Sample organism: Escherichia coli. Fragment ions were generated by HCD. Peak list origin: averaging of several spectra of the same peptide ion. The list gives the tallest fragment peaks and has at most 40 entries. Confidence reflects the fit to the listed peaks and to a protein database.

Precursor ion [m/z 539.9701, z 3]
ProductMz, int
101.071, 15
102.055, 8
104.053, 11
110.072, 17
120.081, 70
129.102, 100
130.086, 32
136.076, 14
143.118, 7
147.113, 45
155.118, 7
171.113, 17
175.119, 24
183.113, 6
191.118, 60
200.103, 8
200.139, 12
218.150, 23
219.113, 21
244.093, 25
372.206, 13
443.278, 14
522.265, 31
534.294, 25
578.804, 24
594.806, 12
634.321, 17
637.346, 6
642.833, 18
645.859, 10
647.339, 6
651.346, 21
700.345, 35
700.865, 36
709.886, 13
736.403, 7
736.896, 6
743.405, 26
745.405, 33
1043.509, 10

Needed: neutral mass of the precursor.
1616.888 Da, the result of (m/z minus 1.00728) times 3.

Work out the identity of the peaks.
147.113: y1 +K, 218.150: y2 +A, 443.278: y8++, 645.859: y11++ +FEE, 709.886: y12++ +Q, 745.405: y13++ +A, 200.139: b2 +KA, 594.806: b10++, 651.346: b11++ +L, 736.403: b13++ +VA, 129.102: y1-H2O, 130.086: y1-NH3, 637.346: y11-NH3++, 736.896: y13-NH3++, 183.113: b2-NH3, 642.833: b11-NH3++, 534.294: prec-NH3+++, 143.118: int(VA-CO), 171.113: int(VA), 200.103: int(AQ), 101.071: imm. Q, 102.055: imm. E, 120.081: imm. F

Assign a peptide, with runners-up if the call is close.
{"KAQFEEERVALVAK": "99%"}

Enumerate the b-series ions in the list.
b2, b10, b11 and b13.